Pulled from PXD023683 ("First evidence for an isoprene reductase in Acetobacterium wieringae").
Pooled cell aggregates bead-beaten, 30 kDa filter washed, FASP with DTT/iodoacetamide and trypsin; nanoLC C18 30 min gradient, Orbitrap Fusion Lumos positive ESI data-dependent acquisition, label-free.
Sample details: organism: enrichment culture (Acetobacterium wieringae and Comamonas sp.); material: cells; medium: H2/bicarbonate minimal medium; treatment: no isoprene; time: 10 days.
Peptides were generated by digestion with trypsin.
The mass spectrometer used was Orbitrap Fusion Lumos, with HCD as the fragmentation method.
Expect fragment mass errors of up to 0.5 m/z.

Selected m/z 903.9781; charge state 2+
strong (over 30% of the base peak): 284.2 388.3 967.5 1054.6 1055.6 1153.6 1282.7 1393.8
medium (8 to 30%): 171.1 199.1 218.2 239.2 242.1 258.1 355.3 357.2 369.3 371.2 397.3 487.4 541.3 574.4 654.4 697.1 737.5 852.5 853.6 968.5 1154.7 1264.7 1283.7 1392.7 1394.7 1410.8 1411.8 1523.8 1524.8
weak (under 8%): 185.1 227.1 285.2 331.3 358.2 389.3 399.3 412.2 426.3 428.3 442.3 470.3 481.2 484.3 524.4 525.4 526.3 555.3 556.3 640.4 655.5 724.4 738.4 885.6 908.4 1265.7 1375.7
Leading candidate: VAIIQEVSN[Deamidated]DYSVGLAK
Confidence: secure
Mods: deamidation on N9; Theoretical neutral mass: 1805.9411 Da; Precursor error: +0.3 ppm; Explained intensity: 80%; Bond coverage: 14 of 16; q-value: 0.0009; Measured neutral mass: 1805.942 Da
Interpreted peaks:
171.1: b_2
218.2: y_2
284.2: b_3
331.3: y_3
369.3: a_4
371.2: y_4-17
388.3: y_4
389.3: y_4 13C
397.3: b_4
470.3: y_5-17
484.3: y_9^2
487.4: y_5
525.4: b_5
574.4: y_6
654.4: b_6
655.5: b_6 13C
697.1: y_13-18^2
737.5: y_7
738.4: y_7 13C
852.5: y_8
853.6: y_8 13C
967.5: y_9
968.5: y_9 13C
1054.6: y_10
1055.6: y_10 13C
1153.6: y_11
1154.7: y_11 13C
1264.7: y_12-18
1282.7: y_12
1283.7: y_12 13C
1392.7: y_13-18
1393.8: y_13-17
1394.7: y_13-17 13C
1410.8: y_13
1411.8: y_13 13C
1523.8: y_14
1524.8: y_14 13C